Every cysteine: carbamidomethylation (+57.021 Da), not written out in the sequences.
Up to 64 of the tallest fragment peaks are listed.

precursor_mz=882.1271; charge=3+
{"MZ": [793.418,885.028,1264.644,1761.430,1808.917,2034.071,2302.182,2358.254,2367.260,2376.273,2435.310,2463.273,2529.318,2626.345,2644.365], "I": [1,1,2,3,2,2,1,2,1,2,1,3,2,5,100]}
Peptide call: DQVTGHIISTTIGGKNGEPKQTISY (0.90)
Mods: none | Error: +3.4 ppm | Bonds covered: 7 of 24 | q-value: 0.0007 | Measured neutral mass: 2643.359 Da | Cleavage: one end was not made by the enzyme
Ions assigned: 2463.273 (b24+); 1808.917 (b18+); 2034.071 (b20+); 2376.273 (b23+); 2529.318 (y24+); 1264.644 (y11+); 2358.254 (b23-H2O+); 2302.182 (y22+)

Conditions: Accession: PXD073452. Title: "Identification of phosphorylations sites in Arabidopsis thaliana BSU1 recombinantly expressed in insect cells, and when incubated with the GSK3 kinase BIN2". Source organism: Arabidopsis thaliana. Proteolysis: chymotrypsin.